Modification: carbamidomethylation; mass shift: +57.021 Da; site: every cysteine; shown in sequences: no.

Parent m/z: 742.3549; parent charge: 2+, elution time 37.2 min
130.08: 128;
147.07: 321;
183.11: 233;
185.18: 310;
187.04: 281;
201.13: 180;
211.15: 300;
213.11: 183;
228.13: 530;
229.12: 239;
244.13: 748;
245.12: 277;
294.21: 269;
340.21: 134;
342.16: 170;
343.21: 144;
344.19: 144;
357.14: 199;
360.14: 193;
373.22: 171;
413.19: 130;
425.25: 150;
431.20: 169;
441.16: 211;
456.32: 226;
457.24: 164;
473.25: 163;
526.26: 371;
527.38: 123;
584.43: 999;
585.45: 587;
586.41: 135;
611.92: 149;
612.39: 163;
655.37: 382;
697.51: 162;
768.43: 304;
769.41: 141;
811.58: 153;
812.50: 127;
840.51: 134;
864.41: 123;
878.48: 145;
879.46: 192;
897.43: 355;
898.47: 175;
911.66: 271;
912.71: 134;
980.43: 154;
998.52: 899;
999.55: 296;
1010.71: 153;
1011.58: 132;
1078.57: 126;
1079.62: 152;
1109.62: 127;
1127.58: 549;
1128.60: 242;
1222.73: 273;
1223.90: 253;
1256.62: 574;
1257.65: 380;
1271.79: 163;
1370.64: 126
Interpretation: LNEETEIETMFK
ID confidence: very strong
PTMs: none | Formula: C64H102N14O24S | Monoisotopic mass: 1482.6912 Da | Precursor mass error: +2.7 ppm | Protein match: GMP synthase [glutamine-hydrolyzing] (guaA, A9A5Z1) | Protein positions: 250-261 | Protein's organism: Nitrosopumilus maritimus | Residues whose order the peaks leave open: none
Peaks accounted for:
y1-NH3 130.08
y1 147.07
b2-NH3 211.15
b2 228.13
y2 294.21
b3-NH3 340.21
b3 357.14
y3 425.25
y4 526.26
y4 M+1 527.38
y5 655.37
y6 768.43
y6 M+1 769.41
y7-H2O 879.46
y7 897.43
y7 M+1 898.47
y8 998.52
y8 M+1 999.55
y9 1127.58
y9 M+1 1128.60
y10 1256.62
y10 M+1 1257.65
y11 1370.64

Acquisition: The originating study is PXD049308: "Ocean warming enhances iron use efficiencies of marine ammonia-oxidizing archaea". This sample is of Nitrosopumilus maritimus SCM1 origin. Sample conditions: strain: SCM1; material: whole cells; medium: trace metal clean medium with 1 mM ammonia. Digested with trypsin. The mass spectrometer was Orbitrap Fusion. Fragment masses are of low resolution, good to about 0.5 m/z.